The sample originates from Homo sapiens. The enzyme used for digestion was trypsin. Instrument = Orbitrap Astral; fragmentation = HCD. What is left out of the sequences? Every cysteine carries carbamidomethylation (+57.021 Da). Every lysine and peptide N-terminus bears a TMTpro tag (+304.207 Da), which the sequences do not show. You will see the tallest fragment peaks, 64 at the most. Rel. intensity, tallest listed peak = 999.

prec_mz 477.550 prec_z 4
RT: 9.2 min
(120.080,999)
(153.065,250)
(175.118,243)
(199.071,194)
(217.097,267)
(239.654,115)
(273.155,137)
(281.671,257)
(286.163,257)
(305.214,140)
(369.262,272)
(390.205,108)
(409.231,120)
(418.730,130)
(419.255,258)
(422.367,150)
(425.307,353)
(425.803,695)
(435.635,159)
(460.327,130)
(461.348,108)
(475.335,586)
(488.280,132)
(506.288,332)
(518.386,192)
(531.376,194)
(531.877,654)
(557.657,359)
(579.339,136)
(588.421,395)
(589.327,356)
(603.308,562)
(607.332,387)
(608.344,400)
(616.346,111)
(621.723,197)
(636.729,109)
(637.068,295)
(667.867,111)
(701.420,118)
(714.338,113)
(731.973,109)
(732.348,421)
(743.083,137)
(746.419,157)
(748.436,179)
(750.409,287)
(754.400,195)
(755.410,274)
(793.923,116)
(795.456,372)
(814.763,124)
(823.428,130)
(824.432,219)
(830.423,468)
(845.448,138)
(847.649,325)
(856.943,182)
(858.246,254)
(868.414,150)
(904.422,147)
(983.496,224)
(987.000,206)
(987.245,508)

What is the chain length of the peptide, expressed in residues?
It has 11 residues.

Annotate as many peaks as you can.
ion	m/z
y1	175.118
y5	603.308
y6	732.348
y7	845.448
b1^2+	369.262
b2^2+	425.803
b3^2+	475.335
b4^2+	531.877
b5^2+	588.421
y6-H2O	714.338
intact tag	305.214

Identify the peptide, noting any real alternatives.
KLVILEGELER
Conf.: secure, 99%